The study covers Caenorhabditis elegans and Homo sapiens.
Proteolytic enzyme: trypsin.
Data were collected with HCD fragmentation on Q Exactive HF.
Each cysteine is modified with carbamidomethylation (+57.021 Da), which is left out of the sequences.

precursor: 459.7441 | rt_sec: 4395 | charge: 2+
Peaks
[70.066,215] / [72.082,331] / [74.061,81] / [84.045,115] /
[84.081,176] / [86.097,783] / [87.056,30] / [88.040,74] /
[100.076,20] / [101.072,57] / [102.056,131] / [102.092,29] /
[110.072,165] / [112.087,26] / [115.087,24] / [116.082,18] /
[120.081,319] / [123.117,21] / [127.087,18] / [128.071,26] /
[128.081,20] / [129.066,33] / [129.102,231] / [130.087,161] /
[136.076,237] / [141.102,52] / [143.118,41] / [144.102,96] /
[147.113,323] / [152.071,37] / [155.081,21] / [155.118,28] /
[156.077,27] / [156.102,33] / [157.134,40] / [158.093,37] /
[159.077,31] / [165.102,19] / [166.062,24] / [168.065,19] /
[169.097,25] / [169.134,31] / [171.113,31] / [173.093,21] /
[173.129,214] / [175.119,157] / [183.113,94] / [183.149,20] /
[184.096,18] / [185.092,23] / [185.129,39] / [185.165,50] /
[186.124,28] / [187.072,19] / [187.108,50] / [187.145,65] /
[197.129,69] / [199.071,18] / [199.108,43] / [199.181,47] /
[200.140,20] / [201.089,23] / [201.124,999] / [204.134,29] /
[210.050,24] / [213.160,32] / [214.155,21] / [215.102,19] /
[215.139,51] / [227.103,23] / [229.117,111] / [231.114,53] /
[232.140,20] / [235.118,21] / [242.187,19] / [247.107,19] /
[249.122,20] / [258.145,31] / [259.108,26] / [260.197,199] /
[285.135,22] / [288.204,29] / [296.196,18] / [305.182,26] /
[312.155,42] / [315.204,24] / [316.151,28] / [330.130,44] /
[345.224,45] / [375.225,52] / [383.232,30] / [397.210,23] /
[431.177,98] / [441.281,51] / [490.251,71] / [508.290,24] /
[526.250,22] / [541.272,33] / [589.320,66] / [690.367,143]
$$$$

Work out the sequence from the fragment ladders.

The precursor's neutral mass is 917.474 Da, given m/z 459.7441 and charge 2+.

y series, reading in from the C-terminus, initial value water plus a proton (19.018):
y1 147.113: +128.095 = K
y2 260.197: +113.084 = L/I
y3 375.225: +115.028 = D
y4 490.251: +115.026 = D
y5 589.320: +99.069 = V
y6 690.367: +101.047 = T
From the last y ion to the intact peptide (MH+): 228.11 = a gap that could be D + L/I, or E + V

Putting the steps together: (228.11 Da)TVDDLK. This is not a full sequence. Each L may be isoleucine.

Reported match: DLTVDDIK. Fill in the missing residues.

228.11: DL, 228.111 by calculation
The whole peptide comes to 917.471 Da, against 917.474 measured.

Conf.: very strong, 99%
Ions assigned:
m/z 147.113: y1
m/z 260.197: y2
m/z 375.225: y3
m/z 490.251: y4
m/z 589.320: y5
m/z 690.367: y6
m/z 229.117: b2
m/z 129.102: y1-H2O
m/z 130.087: y1-NH3
m/z 242.187: y2-H2O
m/z 312.155: b3-H2O
m/z 526.250: b5-H2O
m/z 88.040: a1
m/z 201.124: a2
m/z 187.108: internal-VD-CO
m/z 187.145: internal-LT-CO
m/z 197.129: internal-LT-H2O
m/z 215.102: internal-VD
m/z 215.139: internal-LT
m/z 316.151: internal-TVD
m/z 330.130: internal-VDD
m/z 431.177: internal-TVDD
m/z 72.082: immonium V
m/z 74.061: immonium T
m/z 84.081: immonium K-NH3
m/z 86.097: immonium L/I